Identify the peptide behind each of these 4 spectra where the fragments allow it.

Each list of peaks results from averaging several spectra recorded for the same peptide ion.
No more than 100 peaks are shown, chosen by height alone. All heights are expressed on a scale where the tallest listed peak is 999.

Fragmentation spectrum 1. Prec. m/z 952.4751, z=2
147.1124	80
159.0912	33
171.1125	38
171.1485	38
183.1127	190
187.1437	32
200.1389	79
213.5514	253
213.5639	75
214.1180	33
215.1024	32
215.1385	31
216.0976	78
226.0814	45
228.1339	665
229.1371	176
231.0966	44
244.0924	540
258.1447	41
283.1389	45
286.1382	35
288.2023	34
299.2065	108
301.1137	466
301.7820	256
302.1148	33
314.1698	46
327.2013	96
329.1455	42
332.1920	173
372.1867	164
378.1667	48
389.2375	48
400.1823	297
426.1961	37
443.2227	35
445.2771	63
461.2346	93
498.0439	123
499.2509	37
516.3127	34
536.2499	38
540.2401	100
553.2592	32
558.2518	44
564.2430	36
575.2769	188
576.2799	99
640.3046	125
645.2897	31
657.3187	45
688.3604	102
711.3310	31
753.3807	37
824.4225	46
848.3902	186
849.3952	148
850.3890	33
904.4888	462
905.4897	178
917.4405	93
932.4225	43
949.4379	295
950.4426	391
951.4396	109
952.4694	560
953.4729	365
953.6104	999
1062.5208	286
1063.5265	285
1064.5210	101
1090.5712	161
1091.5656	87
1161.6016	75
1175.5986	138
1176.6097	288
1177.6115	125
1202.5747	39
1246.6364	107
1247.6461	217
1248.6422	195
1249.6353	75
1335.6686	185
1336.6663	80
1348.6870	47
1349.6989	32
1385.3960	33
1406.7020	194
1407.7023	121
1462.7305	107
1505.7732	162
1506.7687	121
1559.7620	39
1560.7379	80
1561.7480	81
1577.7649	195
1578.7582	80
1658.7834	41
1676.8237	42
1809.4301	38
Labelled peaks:
147.11  y1 +K
332.19  y3 +GQ
461.23  y4 +E
575.28  y5 +N
688.36  y6 +L
848.39  y7 +C(cam)
949.44  y8 +T
1062.52  y9 +L
1175.60  y10 +L
1246.64  y11 +A
1676.82  y15
228.13  b3 +GAV
327.20  b4 +V
258.14  y2-NH3
443.22  y4-H2O
558.25  y5-NH3
711.33  b8-H2O
200.14  a3
299.21  a4
952.47  precursor^2
301.11  int NEG
314.17  int VVD
229.14  b3 M+1
302.11  int NEG M+1
576.28  y5 M+1
849.40  y7 M+1
850.39  y7 M+2
1063.53  y9 M+1
1064.52  y9 M+2
Shortlist:
- GAVVDN(deam)TALLTC(cam)LNEGQK (99%)
Residues whose order the peaks leave open: G1-V3, D5-T7, G16-Q17

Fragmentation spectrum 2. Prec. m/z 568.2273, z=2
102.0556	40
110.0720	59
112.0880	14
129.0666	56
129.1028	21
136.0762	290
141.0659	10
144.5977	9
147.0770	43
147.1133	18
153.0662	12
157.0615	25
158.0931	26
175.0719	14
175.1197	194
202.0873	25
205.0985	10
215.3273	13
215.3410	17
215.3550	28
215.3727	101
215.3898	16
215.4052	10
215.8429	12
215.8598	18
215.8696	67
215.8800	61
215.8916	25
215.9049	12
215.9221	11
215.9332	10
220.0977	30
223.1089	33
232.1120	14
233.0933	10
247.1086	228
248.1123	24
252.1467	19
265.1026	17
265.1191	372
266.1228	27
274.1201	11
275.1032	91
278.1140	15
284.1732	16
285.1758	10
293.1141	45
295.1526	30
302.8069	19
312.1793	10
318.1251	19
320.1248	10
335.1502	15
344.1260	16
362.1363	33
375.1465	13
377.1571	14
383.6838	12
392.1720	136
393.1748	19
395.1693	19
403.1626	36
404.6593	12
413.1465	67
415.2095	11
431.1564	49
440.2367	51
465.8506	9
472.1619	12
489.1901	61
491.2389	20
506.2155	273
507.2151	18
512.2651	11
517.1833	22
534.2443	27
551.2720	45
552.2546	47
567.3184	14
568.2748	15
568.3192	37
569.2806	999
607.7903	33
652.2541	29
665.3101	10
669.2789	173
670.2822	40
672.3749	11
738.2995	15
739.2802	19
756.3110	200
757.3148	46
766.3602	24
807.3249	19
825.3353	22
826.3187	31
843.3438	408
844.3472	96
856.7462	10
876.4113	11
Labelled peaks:
175.12  y1 +R
335.15  y2 +C(cam)
392.17  y3 +G
506.22  y4 +N
669.28  y5 +Y
756.31  y6 +S
843.34  y7 +S
293.11  b2 +EY
158.09  y1-NH3
318.13  y2-NH3
375.15  y3-NH3
489.19  y4-NH3
652.25  y5-NH3
738.30  y6-H2O
739.28  y6-NH3
825.34  y7-H2O
826.32  y7-NH3
275.10  b2-H2O
362.14  b3-H2O
102.06  a1
265.12  a2
147.08  int SS-CO
157.06  int SS-H2O
175.07  int SS
278.11  int YN
112.09  R-NH3 immonium
136.08  Y immonium
266.12  a2 M+1
393.17  y3 M+1
507.22  y4 M+1
670.28  y5 M+1
757.31  y6 M+1
844.35  y7 M+1
Shortlist:
- EYSSYNGC(cam)R (99%)
Residues whose order the peaks leave open: E1-Y2

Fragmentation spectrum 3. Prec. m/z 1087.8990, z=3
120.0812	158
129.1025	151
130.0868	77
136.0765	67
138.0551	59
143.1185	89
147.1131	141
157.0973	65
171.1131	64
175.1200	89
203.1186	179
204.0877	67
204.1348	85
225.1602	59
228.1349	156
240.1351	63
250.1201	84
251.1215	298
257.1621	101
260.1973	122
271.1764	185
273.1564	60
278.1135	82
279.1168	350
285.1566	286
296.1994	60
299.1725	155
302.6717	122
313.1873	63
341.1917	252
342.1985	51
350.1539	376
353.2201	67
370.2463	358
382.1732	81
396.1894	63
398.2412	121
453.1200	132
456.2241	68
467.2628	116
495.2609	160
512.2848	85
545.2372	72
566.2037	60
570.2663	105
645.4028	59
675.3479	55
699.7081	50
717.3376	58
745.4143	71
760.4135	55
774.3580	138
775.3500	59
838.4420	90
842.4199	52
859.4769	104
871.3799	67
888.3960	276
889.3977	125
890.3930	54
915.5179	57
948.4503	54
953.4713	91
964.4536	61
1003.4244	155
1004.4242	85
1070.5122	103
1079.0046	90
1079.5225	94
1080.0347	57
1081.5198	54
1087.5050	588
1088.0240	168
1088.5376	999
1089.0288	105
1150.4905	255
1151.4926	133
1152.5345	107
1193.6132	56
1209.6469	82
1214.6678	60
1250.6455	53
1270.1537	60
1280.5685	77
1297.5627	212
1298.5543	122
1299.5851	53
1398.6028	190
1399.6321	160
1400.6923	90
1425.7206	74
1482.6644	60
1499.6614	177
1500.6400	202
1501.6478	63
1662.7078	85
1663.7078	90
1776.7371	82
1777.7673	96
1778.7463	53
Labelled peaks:
147.11  y1 +K
260.20  y2 +I
645.40  y6
760.41  y7 +D
859.48  y8 +V
1209.65  y11 +NHV
1425.72  y13 +TN(deam)
1079.52  y20^2
1193.61  y22^2 +ID
279.12  b2 +FM
350.15  b3 +A
1152.53  b22^2
129.10  y1-H2O
130.09  y1-NH3
1070.51  y20-H2O^2
1400.69  b14-H2O
251.12  a2
342.20  int IID
120.08  F immonium
136.08  Y immonium
1080.03  y20^2 M+1
Shortlist:
- FMALGSGVIIDADKGYVVTN(deam)NHVVDNATVIK (80%)
- FMALGSGVIIDADKGYVVTNN(deam)HVVDNATVIK (5%)
The fragments leave the site open.

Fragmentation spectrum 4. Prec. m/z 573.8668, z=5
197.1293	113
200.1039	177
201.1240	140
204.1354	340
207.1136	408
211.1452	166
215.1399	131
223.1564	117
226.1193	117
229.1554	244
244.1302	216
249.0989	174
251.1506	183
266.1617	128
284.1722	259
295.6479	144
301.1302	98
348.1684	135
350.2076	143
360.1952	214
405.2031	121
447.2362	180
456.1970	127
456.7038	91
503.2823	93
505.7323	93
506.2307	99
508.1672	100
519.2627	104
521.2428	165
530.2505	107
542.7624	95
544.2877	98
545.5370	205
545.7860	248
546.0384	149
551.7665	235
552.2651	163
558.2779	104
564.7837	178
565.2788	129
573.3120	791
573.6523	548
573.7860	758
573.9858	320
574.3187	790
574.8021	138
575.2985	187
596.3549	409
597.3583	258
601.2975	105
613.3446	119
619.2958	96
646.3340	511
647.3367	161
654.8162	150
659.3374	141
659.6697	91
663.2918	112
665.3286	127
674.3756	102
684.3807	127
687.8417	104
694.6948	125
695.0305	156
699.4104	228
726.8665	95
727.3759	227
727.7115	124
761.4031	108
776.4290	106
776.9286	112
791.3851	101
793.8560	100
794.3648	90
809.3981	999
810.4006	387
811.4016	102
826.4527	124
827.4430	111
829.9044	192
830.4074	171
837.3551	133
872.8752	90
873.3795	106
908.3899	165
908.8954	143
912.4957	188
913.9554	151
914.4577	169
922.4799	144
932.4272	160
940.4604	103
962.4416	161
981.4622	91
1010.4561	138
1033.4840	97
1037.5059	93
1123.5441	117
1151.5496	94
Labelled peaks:
284.17  y2 +HK
447.24  y3 +Y
646.33  y5 +AQ
809.40  y6 +Y
405.20  y6^2
922.48  y7 +I
1037.51  y8 +D
519.26  y8^2
1151.55  y9 +N
913.96  y15^2
200.10  b3 +GAA
654.82  b13^2
266.16  y2-H2O
558.28  y4-NH3
791.39  b15-H2O^2
506.23  int NDIY
508.17  int YDND
647.34  y5 M+1
810.40  y6 M+1
811.40  y6 M+2
914.46  y15^2 M+1
Shortlist:
- GAAAYMEHAHVLGQYDNDIYAQYHK (90%)
Residues whose order the peaks leave open: G1-A3, A4-H10, V11-G13, Q14-D16, A21-Q22, H24-K25

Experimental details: The material is from Escherichia coli. Which fragmentation method? HCD.